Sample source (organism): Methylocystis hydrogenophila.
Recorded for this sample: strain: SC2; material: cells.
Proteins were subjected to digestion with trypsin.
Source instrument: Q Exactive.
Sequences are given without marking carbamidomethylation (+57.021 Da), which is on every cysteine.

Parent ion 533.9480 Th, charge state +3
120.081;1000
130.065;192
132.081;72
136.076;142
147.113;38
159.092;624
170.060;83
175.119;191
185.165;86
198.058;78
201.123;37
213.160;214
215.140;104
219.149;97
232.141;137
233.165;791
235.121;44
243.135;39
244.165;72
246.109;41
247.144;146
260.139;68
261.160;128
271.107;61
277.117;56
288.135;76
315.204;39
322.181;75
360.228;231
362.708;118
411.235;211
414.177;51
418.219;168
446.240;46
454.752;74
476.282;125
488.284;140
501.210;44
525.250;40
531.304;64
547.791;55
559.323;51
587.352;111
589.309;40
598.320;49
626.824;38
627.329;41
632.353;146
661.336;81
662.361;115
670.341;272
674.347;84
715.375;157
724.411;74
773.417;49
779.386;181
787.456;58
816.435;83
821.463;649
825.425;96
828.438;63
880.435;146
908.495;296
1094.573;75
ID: FISGTWSPHVALER
Probability correct: 0.99
Formula: C74H110N20O20
Monoisotopic mass: 1598.8205 Da
Precursor error: +1.0 ppm
Intensity explained: 59%
Backbone bonds with an ion: 10 of 13
Precursor neutral mass: 1598.822 Da
Residues the ladder does not order: F1-I2, A11-E13
Ion assignments:
* 175.119 = y1
* 488.284 = y4
* 587.352 = y5
* 724.411 = y6
* 362.708 = y6^2
* 821.463 = y7
* 411.235 = y7^2
* 908.495 = y8
* 454.752 = y8^2
* 1094.573 = y9
* 547.791 = y9^2
* 598.320 = y10^2
* 626.824 = y11^2
* 670.341 = y12^2
* 261.160 = b2
* 446.240 = y8-NH3^2
* 589.309 = y10-H2O^2
* 661.336 = y12-H2O^2
* 233.165 = a2
* 201.123 = IS internal
* 215.140 = LE-CO internal
* 235.121 = PH internal
* 243.135 = LE internal
* 246.109 = SGT internal
* 120.081 = imm F
* 159.092 = imm W
* 627.329 = y11^2 iso1
Likely co-fragmented peptide: WTM[+15.9949]TIWGR, charge 2, m/z 533.76; its peaks: y2 232.141, b2 288.135, y3 418.219, y4 531.304, y5 632.353, y6 779.386, y7 880.435